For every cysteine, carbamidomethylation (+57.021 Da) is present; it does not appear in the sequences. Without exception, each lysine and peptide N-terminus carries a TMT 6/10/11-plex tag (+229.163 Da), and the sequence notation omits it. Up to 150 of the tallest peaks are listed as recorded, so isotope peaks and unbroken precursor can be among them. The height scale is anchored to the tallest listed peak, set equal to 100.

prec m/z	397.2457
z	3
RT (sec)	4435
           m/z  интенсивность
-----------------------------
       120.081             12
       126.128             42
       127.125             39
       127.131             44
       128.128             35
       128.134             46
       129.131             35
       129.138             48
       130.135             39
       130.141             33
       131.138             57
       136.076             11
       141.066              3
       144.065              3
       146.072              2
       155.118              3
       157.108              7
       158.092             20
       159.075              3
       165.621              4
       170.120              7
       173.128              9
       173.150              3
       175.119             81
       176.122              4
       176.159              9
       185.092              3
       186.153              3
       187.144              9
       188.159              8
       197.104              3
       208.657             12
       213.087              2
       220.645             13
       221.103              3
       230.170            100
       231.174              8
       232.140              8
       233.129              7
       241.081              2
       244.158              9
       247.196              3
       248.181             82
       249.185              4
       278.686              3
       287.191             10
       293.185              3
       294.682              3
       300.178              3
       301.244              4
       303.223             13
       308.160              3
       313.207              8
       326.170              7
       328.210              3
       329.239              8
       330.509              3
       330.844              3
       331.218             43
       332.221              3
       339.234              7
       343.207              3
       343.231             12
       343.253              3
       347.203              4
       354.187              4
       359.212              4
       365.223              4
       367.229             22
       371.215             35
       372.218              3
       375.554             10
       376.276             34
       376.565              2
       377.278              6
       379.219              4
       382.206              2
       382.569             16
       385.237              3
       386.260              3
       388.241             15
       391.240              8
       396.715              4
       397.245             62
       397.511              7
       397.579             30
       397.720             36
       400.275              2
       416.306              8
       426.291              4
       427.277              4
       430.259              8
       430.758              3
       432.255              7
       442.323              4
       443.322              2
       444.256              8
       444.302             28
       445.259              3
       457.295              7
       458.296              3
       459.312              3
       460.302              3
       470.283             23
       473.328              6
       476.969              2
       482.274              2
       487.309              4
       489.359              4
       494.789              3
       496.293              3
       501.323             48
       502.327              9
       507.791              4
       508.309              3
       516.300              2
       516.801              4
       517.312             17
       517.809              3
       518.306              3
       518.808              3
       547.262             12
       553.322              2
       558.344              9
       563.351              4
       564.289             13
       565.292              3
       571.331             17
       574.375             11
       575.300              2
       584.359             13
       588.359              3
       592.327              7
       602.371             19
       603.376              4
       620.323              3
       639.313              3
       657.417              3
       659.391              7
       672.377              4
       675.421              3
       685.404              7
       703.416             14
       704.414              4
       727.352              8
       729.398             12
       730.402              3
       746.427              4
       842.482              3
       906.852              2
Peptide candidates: {"TIGTTVGRR": "99%"}
Monoisotopic mass: 1188.7142 Da
Explained intensity: 64%
Cleavages seen: 7 of 8
From protein: Fos-related antigen 2 (FOSL2, P15408)
Location: 105-113
Protein's organism: Homo sapiens
Observed mass: 1188.715 Da
Residues whose order the peaks leave open: G7-R8
Annotation:
126.128: reporter ion
127.125: reporter ion
127.131: reporter ion
128.128: reporter ion
128.134: reporter ion
129.131: reporter ion
129.138: reporter ion
130.135: reporter ion
130.141: reporter ion
131.138: reporter ion
141.066: int(GT-H2O)
157.108: y1-H2O
158.092: y1-NH3
159.075: int(GT)
175.119: y1
176.122: y1 iso1
230.170: intact tag
231.174: intact tag iso1
244.158: y4²⁺
294.682: y5²⁺
303.223: a1
313.207: y2-H2O
331.218: b1
332.221: b1 iso1
371.215: y3-NH3
372.218: y3-NH3 iso1
388.241: y3
391.240: precursor-H2O³⁺
397.245: precursor³⁺
397.579: precursor³⁺ iso1
416.306: a2
426.291: b2-H2O
430.259: y8²⁺
430.758: y8²⁺ iso1
444.302: b2
470.283: y4-NH3
473.328: a3
487.309: y4
501.323: b3
502.327: b3 iso1
508.309: b8²⁺
571.331: y5-NH3
574.375: a4
584.359: b4-H2O
588.359: y5
602.371: b4
603.376: b4 iso1
672.377: y6-NH3
675.421: a5
685.404: b5-H2O
703.416: b5
704.414: b5 iso1
729.398: y7-NH3
730.402: y7-NH3 iso1
746.427: y7
842.482: y8-NH3

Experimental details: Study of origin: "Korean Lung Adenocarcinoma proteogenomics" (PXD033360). Organism of origin: Homo sapiens. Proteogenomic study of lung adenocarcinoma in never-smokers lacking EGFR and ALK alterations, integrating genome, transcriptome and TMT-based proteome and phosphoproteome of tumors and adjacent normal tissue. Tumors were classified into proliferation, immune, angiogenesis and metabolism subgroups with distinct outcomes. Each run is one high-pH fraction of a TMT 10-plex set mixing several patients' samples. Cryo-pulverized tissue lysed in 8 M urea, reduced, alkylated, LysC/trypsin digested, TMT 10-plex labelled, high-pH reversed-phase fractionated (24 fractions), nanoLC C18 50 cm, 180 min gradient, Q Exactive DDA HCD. The sample: material: lung tissue; clinical group: never-smoker lung adenocarcinoma without EGFR or ALK alteration; extract: tryptic peptides, high-pH reversed-phase fraction, global proteome; fraction: 2. The enzyme used for digestion was trypsin. Instrument: Q Exactive; fragmentation: HCD.